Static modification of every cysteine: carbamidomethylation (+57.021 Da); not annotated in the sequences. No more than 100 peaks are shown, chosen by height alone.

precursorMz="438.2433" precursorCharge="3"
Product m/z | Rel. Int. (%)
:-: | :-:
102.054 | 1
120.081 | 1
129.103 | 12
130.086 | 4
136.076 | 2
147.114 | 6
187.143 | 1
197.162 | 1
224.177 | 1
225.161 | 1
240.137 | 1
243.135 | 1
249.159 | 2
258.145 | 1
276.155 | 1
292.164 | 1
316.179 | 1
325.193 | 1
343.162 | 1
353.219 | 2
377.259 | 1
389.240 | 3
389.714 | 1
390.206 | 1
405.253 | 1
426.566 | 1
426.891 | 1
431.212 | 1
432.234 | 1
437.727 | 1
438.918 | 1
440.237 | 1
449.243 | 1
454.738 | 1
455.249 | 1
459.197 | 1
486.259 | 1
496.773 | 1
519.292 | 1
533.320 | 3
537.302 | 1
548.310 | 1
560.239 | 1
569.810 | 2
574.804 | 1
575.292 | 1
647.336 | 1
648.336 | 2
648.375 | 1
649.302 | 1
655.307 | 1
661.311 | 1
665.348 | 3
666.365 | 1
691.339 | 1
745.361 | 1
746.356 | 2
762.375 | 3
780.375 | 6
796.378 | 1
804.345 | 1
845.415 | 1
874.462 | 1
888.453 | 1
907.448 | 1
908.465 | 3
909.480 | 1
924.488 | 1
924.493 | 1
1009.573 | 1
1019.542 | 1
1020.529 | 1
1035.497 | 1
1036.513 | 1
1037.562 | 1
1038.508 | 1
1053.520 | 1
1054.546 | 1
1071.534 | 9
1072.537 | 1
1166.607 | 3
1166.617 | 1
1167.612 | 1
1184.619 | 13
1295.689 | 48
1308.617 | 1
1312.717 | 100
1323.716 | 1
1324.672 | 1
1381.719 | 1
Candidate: KLYKDEFLEK 99%
Modifications: none
Mass error: +0.5 ppm
Cleavages seen: 8 of 9
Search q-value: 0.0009
Precursor neutral mass: 1311.708 Da
Order not shown by the fragments: E6-F7
Explained peaks:
1312.717,parent
1184.619,y9
129.103,y1-H2O
1071.534,y8
780.375,y6
147.114,y1
130.086,y1-NH3
389.240,y3
908.465,y7
665.348,y5
1166.607,b9
762.375,y6-H2O
136.076,imm Y
120.081,imm F
648.375,b5
316.179,b5-NH3++
647.336,y5-H2O
454.738,y7++
276.155,y2
405.253,b3
1009.573,a8
519.292,b8++
575.292,b9-NH3++
258.145,y2-H2O
432.234,parent-H2O+++
574.804,b9-H2O++
225.161,b2-NH3
1053.520,y8-H2O
102.054,imm E
224.177,b2-H2O
377.259,a3
924.488,b7
1020.529,b8-NH3
1037.562,b8
907.448,b7-NH3
1019.542,b8-H2O
1072.537,y8 13C
1167.612,b9 13C

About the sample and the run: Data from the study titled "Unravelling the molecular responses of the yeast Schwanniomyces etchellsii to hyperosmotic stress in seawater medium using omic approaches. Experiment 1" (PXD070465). Sample details: organism: Schwanniomyces etchellsii; strain: CECT 11406; material: yeast cells. Proteins were proteolysed with trypsin. Data were collected on TripleTOF 6600+.